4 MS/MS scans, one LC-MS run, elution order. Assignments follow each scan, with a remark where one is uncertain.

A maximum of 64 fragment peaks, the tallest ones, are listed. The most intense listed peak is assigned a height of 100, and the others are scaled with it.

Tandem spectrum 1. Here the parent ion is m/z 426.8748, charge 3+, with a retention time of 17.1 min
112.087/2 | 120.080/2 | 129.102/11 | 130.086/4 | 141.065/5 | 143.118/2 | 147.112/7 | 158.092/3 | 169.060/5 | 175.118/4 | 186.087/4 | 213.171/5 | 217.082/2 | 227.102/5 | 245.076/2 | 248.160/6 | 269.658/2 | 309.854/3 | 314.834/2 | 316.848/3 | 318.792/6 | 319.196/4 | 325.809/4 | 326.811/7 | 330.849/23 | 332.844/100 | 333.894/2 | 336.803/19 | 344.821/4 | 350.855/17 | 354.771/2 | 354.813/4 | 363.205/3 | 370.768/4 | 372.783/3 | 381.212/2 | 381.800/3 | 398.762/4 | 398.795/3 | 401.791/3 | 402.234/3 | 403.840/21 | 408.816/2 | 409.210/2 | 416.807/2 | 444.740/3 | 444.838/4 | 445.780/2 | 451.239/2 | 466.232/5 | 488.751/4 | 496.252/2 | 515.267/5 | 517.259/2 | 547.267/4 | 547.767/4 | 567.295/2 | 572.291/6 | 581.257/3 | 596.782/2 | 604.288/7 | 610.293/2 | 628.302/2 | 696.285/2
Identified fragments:
147.112: y1
248.160: y2
319.196: y3
466.232: y4
581.257: y5
696.285: y6
547.267: y9++
604.288: y10++
186.087: b2
129.102: y1-H2O
130.086: y1-NH3
402.234: y4-CH4SO
517.259: y5-CH4SO
515.267: y9-CH4SO++
572.291: y10-CH4SO++
169.060: b2-NH3
158.092: a2
112.087: immonium R-NH3
547.767: y9++ M+1
Likeliest peptide: ANQRLDN(deam)M(ox)ATK
Confidence: 0.90
Chemical formula: C50H87N17O20S
Calculated mass: 1277.6034 Da
Error: -0.6 ppm
Backbone bonds with an ion: 8 of 10
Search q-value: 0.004
Measured neutral mass: 1277.603 Da
Stretches of unproven order: Q3-L5

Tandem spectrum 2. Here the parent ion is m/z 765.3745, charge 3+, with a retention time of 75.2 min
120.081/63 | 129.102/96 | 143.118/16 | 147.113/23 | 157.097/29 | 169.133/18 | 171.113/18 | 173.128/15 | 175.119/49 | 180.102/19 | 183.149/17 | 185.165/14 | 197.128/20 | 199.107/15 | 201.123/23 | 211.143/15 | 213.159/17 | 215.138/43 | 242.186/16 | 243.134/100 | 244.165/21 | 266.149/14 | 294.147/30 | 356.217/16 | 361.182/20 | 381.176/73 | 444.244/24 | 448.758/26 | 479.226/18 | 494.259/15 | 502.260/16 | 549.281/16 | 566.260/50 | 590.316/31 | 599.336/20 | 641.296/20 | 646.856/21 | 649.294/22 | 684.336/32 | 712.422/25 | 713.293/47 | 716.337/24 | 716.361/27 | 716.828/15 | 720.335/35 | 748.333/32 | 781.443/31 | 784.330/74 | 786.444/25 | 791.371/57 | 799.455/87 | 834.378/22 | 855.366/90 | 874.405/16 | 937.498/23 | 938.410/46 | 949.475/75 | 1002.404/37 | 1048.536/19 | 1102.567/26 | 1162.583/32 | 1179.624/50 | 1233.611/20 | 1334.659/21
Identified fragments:
147.113: y1
713.293: y6
784.330: y7
855.366: y8
1002.404: y9
748.333: y14++
243.134: b2
356.217: b3
599.336: b5
712.422: b6
799.455: b7
448.758: b8++
1179.624: b11
590.316: b11++
646.856: b12++
129.102: y1-H2O
938.410: y9-CH4SO
716.337: y14-CH4SO++
781.443: b7-H2O
215.138: a2
266.149: internal PPA
381.176: internal PPAD
444.244: internal KDIS
494.259: internal PPADL
641.296: internal PPADLM(ox)
Likeliest peptide: IEIKDISPPADLM(ox)AAMSGQM(diox)K
Confidence: 0.55
Runners-up: IEIKDISPPADLM(ox)AAM(diox)SGQMK (0.25); IEIKDISPPADLMAAM(diox)SGQM(ox)K (0.05)
The site of the modification is ambiguous.
Measured neutral mass: 2293.102 Da

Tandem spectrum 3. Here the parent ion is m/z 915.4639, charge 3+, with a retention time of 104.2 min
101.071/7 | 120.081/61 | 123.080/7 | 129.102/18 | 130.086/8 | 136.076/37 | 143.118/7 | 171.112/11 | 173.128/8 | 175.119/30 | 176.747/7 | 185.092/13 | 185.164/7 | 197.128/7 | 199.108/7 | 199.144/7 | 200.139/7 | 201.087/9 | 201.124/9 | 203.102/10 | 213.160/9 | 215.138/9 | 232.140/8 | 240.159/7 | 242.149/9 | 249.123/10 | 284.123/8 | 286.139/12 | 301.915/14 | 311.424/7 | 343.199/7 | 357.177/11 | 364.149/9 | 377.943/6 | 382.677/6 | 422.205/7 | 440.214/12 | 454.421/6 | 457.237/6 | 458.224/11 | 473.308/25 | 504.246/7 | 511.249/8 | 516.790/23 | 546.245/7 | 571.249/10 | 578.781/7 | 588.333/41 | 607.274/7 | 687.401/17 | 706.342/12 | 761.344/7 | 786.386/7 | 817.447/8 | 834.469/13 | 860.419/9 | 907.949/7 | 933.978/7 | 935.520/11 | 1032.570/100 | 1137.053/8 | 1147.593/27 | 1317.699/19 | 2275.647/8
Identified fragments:
473.308: y5
588.333: y6
687.401: y7
834.469: y8
935.520: y9
1032.570: y10
516.790: y10++
1147.593: y11
1317.699: y13
203.102: b2
607.274: b6
706.342: b7
129.102: y1-H2O
130.086: y1-NH3
817.447: y8-NH3
185.092: b2-H2O
286.139: b3-H2O
458.224: b5-H2O
143.118: internal GL-CO
171.112: internal GL
173.128: internal SI-CO
185.164: internal LV-CO
199.108: internal PT
201.087: internal AE
201.124: internal SI
213.160: internal LV
242.149: internal AGL
249.123: internal TF
357.177: internal AGLD
364.149: internal YAE
120.081: immonium F
136.076: immonium Y
Likeliest peptide: TTTTAMVSSIYAEAGLDPTFVN(deam)GGLVK
Confidence: 0.90
Chemical formula: C121H194N28O42S
Calculated mass: 2743.3626 Da
Error: +2.6 ppm
Backbone bonds with an ion: 11 of 26
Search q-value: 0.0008
Measured neutral mass: 2743.370 Da
Stretches of unproven order: T3-M6, S8-A14, G15-L16, G23-K27

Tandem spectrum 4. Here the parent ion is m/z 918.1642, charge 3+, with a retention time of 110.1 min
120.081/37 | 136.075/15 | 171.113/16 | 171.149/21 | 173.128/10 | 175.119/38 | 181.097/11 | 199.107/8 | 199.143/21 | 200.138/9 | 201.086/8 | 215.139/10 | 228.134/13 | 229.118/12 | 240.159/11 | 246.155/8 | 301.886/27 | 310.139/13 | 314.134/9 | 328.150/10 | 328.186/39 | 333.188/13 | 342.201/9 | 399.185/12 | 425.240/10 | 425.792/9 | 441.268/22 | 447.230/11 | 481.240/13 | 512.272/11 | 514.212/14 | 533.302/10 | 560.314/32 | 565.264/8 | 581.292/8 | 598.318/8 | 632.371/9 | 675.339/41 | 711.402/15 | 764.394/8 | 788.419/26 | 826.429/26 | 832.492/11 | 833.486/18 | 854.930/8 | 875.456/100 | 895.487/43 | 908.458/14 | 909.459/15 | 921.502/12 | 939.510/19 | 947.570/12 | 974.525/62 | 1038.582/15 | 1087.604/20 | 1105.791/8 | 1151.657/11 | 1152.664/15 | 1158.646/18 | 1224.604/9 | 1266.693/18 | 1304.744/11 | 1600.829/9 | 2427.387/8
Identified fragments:
175.119: y1
246.155: y2
333.188: y3
447.230: y4
560.314: y5
675.339: y6
788.419: y7
875.456: y8
974.525: y9
1087.604: y10
1158.646: y11
199.143: b2
328.186: b3
441.268: b4
826.429: b9
939.510: b10
1038.582: b11
1151.657: b12
1266.693: b13
921.502: b10-H2O
171.149: a2
171.113: internal PT-CO
181.097: internal PT-H2O
199.107: internal PT
200.138: internal IN-CO
201.086: internal EA
228.134: internal IN
229.118: internal VE
310.139: internal PTE-H2O
314.134: internal DPT
328.150: internal PTE
342.201: internal VEL
399.185: internal PTEA
425.240: internal VIDP
512.272: internal PTEAL
1152.664: b12 M+1
Likeliest peptide: VVELPSGGSIVIDPTEALVSIDINSAR at M+1
Confidence: 0.99
Chemical formula: C120H203N31O42
Calculated mass: 2750.4702 Da
Backbone bonds with an ion: 19 of 26
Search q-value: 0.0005
Measured neutral mass: 2751.471 Da (M+1 peak)
Stretches of unproven order: P5-S9, P14-E16

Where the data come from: Proteins were proteolysed with trypsin. Measurements were performed with Q Exactive HF as the instrument.